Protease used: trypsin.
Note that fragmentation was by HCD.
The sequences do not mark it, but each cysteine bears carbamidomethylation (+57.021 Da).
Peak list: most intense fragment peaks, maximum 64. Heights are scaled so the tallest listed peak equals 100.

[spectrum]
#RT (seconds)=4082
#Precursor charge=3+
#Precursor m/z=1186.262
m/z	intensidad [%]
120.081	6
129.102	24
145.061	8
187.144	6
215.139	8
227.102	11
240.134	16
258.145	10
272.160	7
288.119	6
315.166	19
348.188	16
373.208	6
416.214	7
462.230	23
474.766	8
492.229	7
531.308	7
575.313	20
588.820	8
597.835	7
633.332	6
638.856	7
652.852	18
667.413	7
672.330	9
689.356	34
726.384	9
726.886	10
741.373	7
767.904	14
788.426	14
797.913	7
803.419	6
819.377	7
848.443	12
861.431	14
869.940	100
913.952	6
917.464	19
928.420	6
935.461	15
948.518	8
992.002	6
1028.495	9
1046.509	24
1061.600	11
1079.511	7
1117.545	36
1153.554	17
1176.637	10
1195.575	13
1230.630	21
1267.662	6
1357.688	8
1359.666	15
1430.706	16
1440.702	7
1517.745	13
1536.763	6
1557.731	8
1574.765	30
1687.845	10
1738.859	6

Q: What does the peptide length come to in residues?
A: Its length is 34 residues.

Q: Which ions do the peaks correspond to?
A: 348.19 y4 | 462.23 y5 +N | 575.31 y6 +L | 689.36 y7 +N | 788.43 y8 +V | 917.46 y9 +E | 1046.51 y10 +E | 1117.55 y11 +A | 1230.63 y12 +L | 1359.67 y13 +E | 1430.71 y14 +A | 1517.75 y15 +S | 1574.77 y16 +G | 1687.85 y17 +L | 145.06 b1 +(carb)-T | 258.15 b2 +I | 315.17 b3 +G | 416.21 b4 +T | 948.52 b9 | 474.77 b9^2 | 1061.60 b10 +I | 531.31 b10^2 | 1176.64 b11 +D | 588.82 b11^2 | 652.85 b12^2 +Q | 726.38 b13^2 +F | 1738.86 b16 +TAD | 869.94 b16^2 | 935.46 b17^2 +M | 992.00 b18^2 +L | 129.10 y1-18 | 672.33 y7-17 | 1028.50 y10-18 | 1557.73 y16-17 | 240.13 b2-18 | 767.90 b14-18^2 | 803.42 b15-18^2 | 861.43 b16-17^2 | 272.16 int(IGT) | 288.12 int(TAD) | 633.33 int(PVAHID) | 120.08 imm F | 726.89 b13^2 iso1

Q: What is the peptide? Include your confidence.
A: (carb)-TIGTKPVAHIDQFTADMLGSAELAEEVNLNGSGK (99%)

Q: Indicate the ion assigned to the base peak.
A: m/z 869.940: b16^2, the first 16 residues (TIGTKPVAHIDQFTAD), charge 2+.